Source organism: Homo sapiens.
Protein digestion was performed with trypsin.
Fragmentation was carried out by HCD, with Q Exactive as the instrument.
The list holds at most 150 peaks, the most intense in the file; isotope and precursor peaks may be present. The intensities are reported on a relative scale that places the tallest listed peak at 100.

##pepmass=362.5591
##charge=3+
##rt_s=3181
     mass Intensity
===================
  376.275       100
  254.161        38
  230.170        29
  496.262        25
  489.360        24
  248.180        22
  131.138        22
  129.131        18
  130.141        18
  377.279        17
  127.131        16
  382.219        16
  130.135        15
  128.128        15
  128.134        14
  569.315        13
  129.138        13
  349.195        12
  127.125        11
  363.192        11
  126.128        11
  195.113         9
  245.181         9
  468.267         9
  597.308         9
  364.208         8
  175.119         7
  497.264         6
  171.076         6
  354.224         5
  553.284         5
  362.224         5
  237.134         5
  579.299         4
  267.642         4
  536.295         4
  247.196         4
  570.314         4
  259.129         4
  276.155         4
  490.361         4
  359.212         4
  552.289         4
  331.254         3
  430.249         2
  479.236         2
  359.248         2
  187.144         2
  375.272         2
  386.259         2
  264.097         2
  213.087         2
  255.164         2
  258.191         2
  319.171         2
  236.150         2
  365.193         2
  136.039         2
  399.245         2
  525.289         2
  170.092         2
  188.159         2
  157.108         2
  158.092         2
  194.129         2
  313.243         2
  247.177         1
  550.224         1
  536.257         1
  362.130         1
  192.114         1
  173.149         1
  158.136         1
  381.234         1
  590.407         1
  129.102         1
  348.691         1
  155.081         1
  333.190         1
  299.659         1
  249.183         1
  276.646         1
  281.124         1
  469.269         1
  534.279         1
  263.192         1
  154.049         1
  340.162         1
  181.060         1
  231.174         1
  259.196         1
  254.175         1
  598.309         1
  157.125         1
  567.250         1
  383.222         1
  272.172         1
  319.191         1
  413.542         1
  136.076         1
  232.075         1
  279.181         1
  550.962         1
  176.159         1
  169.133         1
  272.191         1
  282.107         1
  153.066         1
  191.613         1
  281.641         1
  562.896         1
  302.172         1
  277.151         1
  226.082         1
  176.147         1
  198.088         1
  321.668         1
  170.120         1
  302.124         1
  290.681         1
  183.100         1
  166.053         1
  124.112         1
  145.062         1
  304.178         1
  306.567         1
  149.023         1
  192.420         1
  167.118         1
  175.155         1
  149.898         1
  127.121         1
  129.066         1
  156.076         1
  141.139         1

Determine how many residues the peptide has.
7 residues in total.

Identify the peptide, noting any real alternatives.
RPQNTLK[+229.1629]
ID confidence: 0.95

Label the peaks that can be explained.
126.128 reporter ion, 127.121 reporter ion, 127.125 reporter ion, 127.131 reporter ion, 128.128 reporter ion, 128.134 reporter ion, 129.131 reporter ion, 129.138 reporter ion, 130.135 reporter ion, 130.141 reporter ion, 131.138 reporter ion, 183.100 b3-NH3++, 191.613 b3++, 230.170 whole tag, 231.174 whole tag 13C, 236.150 b2-H2O, 237.134 b2-NH3, 245.181 y2++, 254.161 b2, 255.164 b2 13C, 340.162 PQN internal, 354.224 a3, 359.248 y1-NH3, 364.208 b3-H2O, 365.193 b3-NH3, 376.275 y1, 377.279 y1 13C, 382.219 b3, 383.222 b3 13C, 468.267 a4, 469.269 a4 13C, 479.236 b4-NH3, 489.360 y2, 490.361 y2 13C, 496.262 b4, 497.264 b4 13C, 569.315 a5, 570.314 a5 13C, 579.299 b5-H2O, 590.407 y3, 597.308 b5, 598.309 b5 13C